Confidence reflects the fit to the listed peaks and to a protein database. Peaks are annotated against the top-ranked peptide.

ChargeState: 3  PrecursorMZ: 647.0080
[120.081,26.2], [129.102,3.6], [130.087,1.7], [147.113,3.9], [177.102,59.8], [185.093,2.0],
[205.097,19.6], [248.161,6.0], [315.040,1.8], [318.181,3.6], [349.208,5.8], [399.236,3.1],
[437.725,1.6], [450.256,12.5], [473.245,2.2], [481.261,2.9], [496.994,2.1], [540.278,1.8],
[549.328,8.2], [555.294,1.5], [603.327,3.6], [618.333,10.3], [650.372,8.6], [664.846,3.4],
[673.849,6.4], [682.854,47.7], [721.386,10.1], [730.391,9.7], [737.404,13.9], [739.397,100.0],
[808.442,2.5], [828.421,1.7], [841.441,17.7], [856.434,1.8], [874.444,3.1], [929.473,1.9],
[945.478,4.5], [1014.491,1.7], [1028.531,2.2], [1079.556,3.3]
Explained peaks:
- 147.11: y1 +K
- 248.16: y2 +T
- 349.21: y3 +T
- 450.26: y4 +T
- 549.33: y5 +V
- 650.37: y6 +T
- 737.40: y7 +S
- 808.44: y8 +A
- 1079.56: y11 +PSS
- 540.28: y11(2+)
- 618.33: y12(2+) +R
- 682.85: y13(2+) +E
- 739.40: y14(2+) +L
- 841.44: y16(2+) +GF
- 129.10: y1-18
- 130.09: y1-17
- 673.85: y13-18(2+)
- 730.39: y14-18(2+)
- 177.10: internal-GF-28
- 185.09: internal-PS
- 205.10: internal-GF
- 318.18: internal-GFL
- 399.24: internal-LER
- 120.08: immonium F
Sequence: (ac)-SKGFLERPSSASTVTTTK [95%]; else SK(ac)GFLERPSSASTVTTTK [5%]
The doubt is over which residue is modified.
Formula: C83H139N23O30 | Monoisotopic mass: 1938.0058 Da | Share of listed intensity explained: 89% | Order not fixed by the main ion series: S1-K2, G3-F4, P8-S10

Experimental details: The sample was prepared from Homo sapiens. Precursors were fragmented using HCD.